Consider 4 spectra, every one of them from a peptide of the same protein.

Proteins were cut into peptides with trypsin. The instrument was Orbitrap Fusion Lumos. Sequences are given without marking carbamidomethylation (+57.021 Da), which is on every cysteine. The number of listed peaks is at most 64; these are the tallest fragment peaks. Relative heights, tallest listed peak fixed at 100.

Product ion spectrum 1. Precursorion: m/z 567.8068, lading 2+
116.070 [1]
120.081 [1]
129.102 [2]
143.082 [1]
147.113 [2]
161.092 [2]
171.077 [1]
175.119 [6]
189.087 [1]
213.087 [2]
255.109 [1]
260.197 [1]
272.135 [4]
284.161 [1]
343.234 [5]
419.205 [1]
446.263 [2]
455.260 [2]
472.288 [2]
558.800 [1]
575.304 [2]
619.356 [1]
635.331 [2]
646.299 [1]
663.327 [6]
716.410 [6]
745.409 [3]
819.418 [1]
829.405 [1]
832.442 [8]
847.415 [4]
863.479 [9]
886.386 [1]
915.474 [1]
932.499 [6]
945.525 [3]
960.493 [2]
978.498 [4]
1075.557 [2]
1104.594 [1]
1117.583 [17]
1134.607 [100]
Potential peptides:
- RDFPFPSIR (99%)
Identified fragments:
120.081  imm F
175.119  y_1
255.109  b_2-NH3
272.135  b_2
419.205  b_3
455.260  y_4-NH3
472.288  y_4
558.800  p-H2O++
619.356  y_5
635.331  a_5
646.299  b_5-NH3
663.327  b_5
716.410  y_6
819.418  a_7
829.405  b_7-H2O
847.415  b_7
863.479  y_7
932.499  a_8
960.493  b_8
978.498  y_8
1134.607  p

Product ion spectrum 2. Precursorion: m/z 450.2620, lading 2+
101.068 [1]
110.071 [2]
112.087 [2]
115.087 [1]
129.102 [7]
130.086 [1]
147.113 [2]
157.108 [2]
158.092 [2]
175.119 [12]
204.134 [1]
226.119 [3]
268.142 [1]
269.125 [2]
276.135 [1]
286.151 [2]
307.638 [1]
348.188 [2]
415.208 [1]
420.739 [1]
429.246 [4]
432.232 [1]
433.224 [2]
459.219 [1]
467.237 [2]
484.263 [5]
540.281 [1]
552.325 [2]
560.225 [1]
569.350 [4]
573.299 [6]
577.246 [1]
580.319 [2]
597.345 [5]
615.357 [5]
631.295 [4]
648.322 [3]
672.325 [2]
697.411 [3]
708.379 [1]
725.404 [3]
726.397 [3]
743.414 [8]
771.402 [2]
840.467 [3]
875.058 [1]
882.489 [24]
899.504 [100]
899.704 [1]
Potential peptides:
- RQAQLQR (99%)
Identified fragments:
112.087  imm R-NH3
157.108  y_1-H2O
158.092  y_1-NH3
175.119  y_1
268.142  b_2-NH3
286.151  y_2-NH3
467.237  b_4-NH3
484.263  b_4
569.350  a_5
580.319  b_5-NH3
597.345  b_5
615.357  y_5
697.411  a_6
708.379  b_6-NH3
725.404  b_6
743.414  y_6

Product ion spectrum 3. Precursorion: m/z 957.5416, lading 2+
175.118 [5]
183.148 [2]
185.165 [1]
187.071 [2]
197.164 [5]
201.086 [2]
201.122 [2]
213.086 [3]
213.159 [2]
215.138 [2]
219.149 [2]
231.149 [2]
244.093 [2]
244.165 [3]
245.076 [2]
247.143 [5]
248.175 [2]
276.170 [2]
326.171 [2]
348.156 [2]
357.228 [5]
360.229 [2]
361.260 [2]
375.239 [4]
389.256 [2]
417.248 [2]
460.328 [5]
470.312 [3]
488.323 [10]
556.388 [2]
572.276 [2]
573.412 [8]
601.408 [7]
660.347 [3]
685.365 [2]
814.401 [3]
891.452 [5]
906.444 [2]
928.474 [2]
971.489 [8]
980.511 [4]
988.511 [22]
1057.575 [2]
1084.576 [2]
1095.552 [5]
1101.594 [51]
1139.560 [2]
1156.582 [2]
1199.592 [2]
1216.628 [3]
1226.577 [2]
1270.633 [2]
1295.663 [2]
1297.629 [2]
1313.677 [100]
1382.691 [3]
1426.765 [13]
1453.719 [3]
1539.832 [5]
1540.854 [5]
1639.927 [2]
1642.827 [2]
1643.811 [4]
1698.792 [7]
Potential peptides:
- KFVLLPDLPPTFELER (99%)
Identified fragments:
175.118  y_1
185.165  int. VL-CO
213.086  int. PD
213.159  int. VL
219.149  int. FV-CO
247.143  int. FV
248.175  a_2
276.170  b_2
326.171  int. LPD
357.228  b_3-H2O
360.229  int. FVL
375.239  b_3
417.248  y_3
460.328  a_4
470.312  b_4-H2O
488.323  b_4
572.276  int. PPTFE
573.412  a_5
601.408  b_5
891.452  y_7
971.489  y_8-NH3
988.511  y_8
1084.576  y_9-NH3
1101.594  y_9
1199.592  y_10-NH3
1216.628  y_10
1295.663  y_11-H2O
1313.677  y_11
1426.765  y_12
1539.832  y_13

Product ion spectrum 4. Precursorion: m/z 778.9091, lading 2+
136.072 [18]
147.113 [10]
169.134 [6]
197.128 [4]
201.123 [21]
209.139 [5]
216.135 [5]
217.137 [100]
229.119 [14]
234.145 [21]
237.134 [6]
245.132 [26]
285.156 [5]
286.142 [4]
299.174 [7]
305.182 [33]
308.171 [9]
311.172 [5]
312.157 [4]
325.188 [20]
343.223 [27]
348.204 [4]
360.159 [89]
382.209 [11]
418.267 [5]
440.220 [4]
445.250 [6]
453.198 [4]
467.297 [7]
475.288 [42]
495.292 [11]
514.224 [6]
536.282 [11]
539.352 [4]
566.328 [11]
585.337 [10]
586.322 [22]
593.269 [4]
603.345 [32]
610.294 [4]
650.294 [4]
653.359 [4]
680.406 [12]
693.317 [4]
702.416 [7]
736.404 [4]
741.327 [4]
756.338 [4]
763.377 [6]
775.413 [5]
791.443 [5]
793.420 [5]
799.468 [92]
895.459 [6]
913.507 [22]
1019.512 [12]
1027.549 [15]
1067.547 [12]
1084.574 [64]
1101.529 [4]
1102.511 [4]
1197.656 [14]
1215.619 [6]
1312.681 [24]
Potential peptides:
- MIDIGNNPVQGIASK (99%)
Identified fragments:
147.113  y_1
169.134  int. PV-CO
197.128  int. PV
201.123  int. ID-CO
216.135  y_2-H2O
217.137  a_2
229.119  int. ID
234.145  y_2
245.132  b_2
285.156  int. IGN
286.142  int. DIG
299.174  int. QGI
305.182  y_3
311.172  int. NPV
325.188  int. PVQ
360.159  b_3
382.209  int. PVQG
418.267  y_4
475.288  y_5
495.292  int. PVQGI
566.328  int. PVQGIA
585.337  y_6-H2O
586.322  y_6-NH3
603.345  y_6
702.416  y_7
741.327  b_7-NH3
799.468  y_8
913.507  y_9
1027.549  y_10
1067.547  y_11-NH3
1084.574  y_11
1197.656  y_12
1312.681  y_13

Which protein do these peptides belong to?
Cytochrome c oxidase subunit 4 (g.12191, A0A1B6GJI5, Cuerna arida).

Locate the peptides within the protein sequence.
RDFPFPSIR (52-60), KFVLLPDLPPTFELER (132-147), RQAQLQR (148-154), MIDIGNNPVQGIASK (155-169).

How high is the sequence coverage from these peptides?
Coverage by residue: 47 of 179 (26%).